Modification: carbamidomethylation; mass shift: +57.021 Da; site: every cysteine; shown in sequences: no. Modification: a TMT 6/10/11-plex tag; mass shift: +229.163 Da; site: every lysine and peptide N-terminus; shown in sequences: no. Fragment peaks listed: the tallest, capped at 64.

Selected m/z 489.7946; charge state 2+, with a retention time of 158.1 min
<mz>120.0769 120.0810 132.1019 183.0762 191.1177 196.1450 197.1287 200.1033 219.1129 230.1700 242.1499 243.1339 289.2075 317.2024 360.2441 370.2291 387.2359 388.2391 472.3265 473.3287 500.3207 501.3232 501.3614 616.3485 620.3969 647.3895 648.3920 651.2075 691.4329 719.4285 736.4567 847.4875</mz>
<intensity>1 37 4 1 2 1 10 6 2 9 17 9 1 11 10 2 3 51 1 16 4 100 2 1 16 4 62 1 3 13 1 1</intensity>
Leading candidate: SALFAQL (prob. 0.99)
Mods: only the fixed ones | Calculated monoisotopic mass: 977.5749 Da | Precursor mass error: -0.2 ppm | Intensity explained: 92% | Bonds covered: 6 of 6 | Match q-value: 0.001 | Organism: Homo sapiens | Peptide ends: one end was not made by the enzyme | Order not fixed by the main ion series: none
Fragment matches: {"120.08": "immonium F", "132.10": "y1", "191.12": "int FA-CO", "200.10": "int AQ", "219.11": "int FA", "230.17": "whole tag", "242.15": "y2-H2O", "243.13": "y2-NH3", "289.21": "a1", "317.20": "b1", "360.24": "a2", "370.23": "b2-H2O", "388.24": "b2", "473.33": "a3", "501.32": "b3", "620.40": "a4", "648.39": "b4", "691.43": "a5", "719.43": "b5", "847.49": "b6"}

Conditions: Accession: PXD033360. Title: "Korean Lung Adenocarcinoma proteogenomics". The sample analysed here came from Homo sapiens. Conditions of this sample: material: lung tissue; clinical group: never-smoker lung adenocarcinoma without EGFR or ALK alteration; extract: tryptic peptides, high-pH reversed-phase fraction, global proteome; fraction: 12. Digest: trypsin. The instrument was Q Exactive, and the fragmentation method was HCD.